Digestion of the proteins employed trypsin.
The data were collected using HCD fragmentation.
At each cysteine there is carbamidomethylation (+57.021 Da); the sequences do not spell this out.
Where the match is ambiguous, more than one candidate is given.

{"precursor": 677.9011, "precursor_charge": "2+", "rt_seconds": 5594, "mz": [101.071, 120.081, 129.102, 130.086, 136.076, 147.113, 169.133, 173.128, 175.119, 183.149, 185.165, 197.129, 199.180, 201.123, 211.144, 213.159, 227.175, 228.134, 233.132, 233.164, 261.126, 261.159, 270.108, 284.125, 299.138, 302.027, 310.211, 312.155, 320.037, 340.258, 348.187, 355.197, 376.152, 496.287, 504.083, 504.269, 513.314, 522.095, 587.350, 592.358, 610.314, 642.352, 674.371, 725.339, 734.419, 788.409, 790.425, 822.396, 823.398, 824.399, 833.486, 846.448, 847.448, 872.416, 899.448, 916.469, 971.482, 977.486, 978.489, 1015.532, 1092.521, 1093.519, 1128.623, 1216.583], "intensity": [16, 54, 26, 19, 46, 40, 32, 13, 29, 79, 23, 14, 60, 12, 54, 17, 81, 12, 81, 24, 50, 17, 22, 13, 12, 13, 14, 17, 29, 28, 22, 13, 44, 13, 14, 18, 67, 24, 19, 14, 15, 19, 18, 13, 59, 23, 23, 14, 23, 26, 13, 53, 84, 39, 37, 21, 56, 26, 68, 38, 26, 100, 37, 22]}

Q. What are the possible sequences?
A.
  ILLVQNGIDIEK (secure, 99%)

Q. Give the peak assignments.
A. 147.113 is y_1 | 504.269 is y_4 | 674.371 is y_6 | 788.409 is y_7 | 916.469 is y_8 | 1015.532 is y_9 | 1128.623 is y_10 | 227.175 is b_2 | 340.258 is b_3 | 129.102 is y_1-H2O | 130.086 is y_1-NH3 | 899.448 is y_8-NH3 | 199.180 is a_2 | 101.071 is imm. Q

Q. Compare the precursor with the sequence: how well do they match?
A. Calc. m/z 677.9007, error +0.6 ppm.

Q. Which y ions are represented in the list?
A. y1, y4, y6, y7, y8, y9 and y10.

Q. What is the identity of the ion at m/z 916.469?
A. Ion y_8 is the peak at m/z 916.469: the last 8 residues (QNGIDIEK), charge 1+.